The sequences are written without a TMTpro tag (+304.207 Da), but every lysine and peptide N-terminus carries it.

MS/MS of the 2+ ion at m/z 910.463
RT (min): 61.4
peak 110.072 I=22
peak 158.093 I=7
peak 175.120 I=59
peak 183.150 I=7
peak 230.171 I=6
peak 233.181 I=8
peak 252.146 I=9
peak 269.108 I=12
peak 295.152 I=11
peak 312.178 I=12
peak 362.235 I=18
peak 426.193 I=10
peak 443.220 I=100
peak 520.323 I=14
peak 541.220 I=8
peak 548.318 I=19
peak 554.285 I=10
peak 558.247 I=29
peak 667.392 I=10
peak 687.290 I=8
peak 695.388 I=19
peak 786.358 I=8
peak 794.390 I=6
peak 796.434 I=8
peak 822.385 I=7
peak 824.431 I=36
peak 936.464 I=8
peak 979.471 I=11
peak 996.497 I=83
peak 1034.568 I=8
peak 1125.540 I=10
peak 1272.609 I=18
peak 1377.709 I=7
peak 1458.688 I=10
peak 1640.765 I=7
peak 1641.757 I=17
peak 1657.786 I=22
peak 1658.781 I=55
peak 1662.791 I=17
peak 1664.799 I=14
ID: GWFEPIVEDMHR
Estimated confidence: 99%
Other possibilities: n/a
Calculated mass: 1818.9048 Da
Source protein: Apolipoprotein E (Apoe, P08226)
Observed mass: 1818.911 Da
Residues whose order the peaks leave open: P5-I6
Annotation: imm H (110.072); y1-17 (158.093); y1 (175.120); internal MH (269.108); y2-17 (295.152); y2 (312.178); b1 (362.235); y3-17 (426.193); y3 (443.220); a2 (520.323); y4-17 (541.220); b2 (548.318); internal PIVED (554.285); y4 (558.247); a3 (667.392); y5 (687.290); b3 (695.388); y6 (786.358); a4 (796.434); b4 (824.431); y8-17 (979.471); y8 (996.497); b6 (1034.568); y9 (1125.540); y10 (1272.609); b9 (1377.709); y11 (1458.688)

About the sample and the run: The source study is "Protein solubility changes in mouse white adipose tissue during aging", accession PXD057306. Sample source (organism): Mus musculus. The study examines how protein solubility (the insoluble proteome) changes in mouse white adipose tissue with aging. Soluble and insoluble tissue fractions were labeled with 18-plex TMT, pooled into one mix, and analyzed as a series of basic pH reverse phase fractions. Experimental condition: run type: fraction series; material: white adipose tissue; fraction: basic pH reverse phase fraction 40. Protease used: trypsin. Mass spectrometer: Q Exactive HF. Fragmentation method: HCD.